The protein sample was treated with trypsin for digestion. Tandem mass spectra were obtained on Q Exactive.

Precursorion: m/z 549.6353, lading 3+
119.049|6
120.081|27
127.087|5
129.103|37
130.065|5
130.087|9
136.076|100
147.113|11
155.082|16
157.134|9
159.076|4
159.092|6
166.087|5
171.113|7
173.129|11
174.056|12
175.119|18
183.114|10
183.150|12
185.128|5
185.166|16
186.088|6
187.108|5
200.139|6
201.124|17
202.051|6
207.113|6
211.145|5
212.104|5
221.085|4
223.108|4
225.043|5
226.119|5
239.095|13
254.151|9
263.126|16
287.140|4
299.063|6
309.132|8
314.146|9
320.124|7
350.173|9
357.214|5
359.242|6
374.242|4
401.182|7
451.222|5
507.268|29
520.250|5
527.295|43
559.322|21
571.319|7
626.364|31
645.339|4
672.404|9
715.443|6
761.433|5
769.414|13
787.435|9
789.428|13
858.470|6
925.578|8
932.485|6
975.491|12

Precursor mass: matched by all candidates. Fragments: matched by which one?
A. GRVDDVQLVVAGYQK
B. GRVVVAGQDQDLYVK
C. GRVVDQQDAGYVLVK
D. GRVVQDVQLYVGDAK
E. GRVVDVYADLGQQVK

Result: E, GRVVDVYADLGQQVK.

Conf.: 0.99
Fragment matches:
m/z 147.113: y1
m/z 374.242: y3
m/z 559.322: y5
m/z 672.404: y6
m/z 787.435: y7
m/z 858.470: y8
m/z 527.295: b5
m/z 626.364: b6
m/z 789.428: b7
m/z 975.491: b9
m/z 129.103: y1-H2O
m/z 130.087: y1-NH3
m/z 357.214: y3-NH3
m/z 761.433: a7
m/z 314.146: internal-GQQ
m/z 136.076: immonium Y